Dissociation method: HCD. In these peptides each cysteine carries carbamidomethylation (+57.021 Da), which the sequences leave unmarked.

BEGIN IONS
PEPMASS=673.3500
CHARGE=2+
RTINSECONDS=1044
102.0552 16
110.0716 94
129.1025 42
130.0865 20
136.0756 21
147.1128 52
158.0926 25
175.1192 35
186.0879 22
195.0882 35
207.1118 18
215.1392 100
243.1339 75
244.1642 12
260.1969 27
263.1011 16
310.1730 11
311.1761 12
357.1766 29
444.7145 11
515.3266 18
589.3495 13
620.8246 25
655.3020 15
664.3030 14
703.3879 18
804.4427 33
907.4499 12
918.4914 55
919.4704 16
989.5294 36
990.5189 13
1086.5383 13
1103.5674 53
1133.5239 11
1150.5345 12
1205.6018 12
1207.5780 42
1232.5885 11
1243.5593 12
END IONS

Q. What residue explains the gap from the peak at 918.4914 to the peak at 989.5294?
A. The gap is 71.0380, which matches alanine (A), residue mass 71.0371.

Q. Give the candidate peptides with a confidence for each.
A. LENANTNTEVLK
Match confidence: 99%

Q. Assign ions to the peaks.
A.
  215.1392 a2
  243.1339 b2
  918.4914 y8
  1103.5674 y10
  147.1128 y1
  129.1025 y1-H2O
  989.5294 y9
  804.4427 y7
  357.1766 b3
  260.1969 y2
  158.0926 internal NA-CO
  186.0879 internal NA
  130.0865 y1-NH3
  703.3879 y6
  102.0552 Imm-E
  1086.5383 y10-NH3
  589.3495 y5
  1232.5885 y11

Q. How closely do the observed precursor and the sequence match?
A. Calculated m/z: 673.3515; error: -2.3 ppm.

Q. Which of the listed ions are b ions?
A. b2 and b3.